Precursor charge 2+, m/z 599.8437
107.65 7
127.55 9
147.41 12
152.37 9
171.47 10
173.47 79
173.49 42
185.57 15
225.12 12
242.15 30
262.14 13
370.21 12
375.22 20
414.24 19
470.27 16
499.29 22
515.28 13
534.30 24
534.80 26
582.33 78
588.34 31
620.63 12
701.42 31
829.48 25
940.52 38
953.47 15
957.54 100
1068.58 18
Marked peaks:
225.12,b2-NH3
242.15,b2
262.14,y2
370.21,b3
375.22,y3
470.27,y8-H2O++
534.30,y9-H2O++
534.80,y9-H2O++ 13C
588.34,y5
701.42,y6
829.48,y7
940.52,y8-NH3
957.54,y8
1068.58,y9-NH3
Potential peptides:
- IQQQLNVLDK (prob. 99%)
PTMs: none; Elemental formula: C52H91N15O17; Theoretical neutral mass: 1197.6717 Da; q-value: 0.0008; Protein: Protein YOP1 (yop1, B6K529); Protein's organism: Schizosaccharomyces japonicus

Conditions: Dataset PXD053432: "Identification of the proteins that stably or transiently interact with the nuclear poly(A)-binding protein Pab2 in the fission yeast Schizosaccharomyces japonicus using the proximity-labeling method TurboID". The sample is from Schizosaccharomyces japonicus. Recorded for this sample: material: vegetative cells; genotype: parental strain (untagged); treatment: no bait (parental control); extract: streptavidin enrichment of biotinylated proteins. Digestion: trypsin. The instrument in this experiment was Orbitrap Fusion; ions were fragmented by HCD.